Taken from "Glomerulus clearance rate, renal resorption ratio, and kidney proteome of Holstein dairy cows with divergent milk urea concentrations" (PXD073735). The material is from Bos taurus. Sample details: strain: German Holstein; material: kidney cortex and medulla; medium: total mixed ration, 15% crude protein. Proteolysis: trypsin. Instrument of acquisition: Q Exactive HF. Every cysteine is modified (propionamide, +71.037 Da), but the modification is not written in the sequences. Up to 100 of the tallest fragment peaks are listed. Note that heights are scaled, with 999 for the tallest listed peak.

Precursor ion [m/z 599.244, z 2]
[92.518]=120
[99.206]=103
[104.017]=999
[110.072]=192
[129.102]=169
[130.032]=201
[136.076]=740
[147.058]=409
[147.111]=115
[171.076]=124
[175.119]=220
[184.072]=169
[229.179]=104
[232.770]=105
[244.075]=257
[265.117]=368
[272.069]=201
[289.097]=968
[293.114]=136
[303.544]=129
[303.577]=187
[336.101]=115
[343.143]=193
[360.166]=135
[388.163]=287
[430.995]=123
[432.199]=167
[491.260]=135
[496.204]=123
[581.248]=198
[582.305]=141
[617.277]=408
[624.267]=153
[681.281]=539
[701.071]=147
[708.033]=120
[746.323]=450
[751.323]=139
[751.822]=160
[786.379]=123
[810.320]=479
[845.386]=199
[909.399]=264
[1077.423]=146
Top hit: CNVEGQCM[+15.9949]R
Certainty: 99%
Mods: oxidation on M8
Elemental formula: C44H76N16O17S3
Intensity explained: 40%
Protein: Cadherin-16 (CDH16, Q5E9G7)
Position in protein: 764-772
Organism: Bos taurus
Measured neutral mass: 1196.473 Da
Residues the ladder does not order: C1-N2, C7-M8
Assignments: 289.097 (b2), 681.281 (y5), 810.320 (y6), 746.323 (y6-CH4SO), 147.058 (a1), 388.163 (b3), 909.399 (y7), 175.119 (y1), 272.069 (b2-NH3), 432.199 (y3-CH4SO), 624.267 (y4), 360.166 (a3), 496.204 (y3)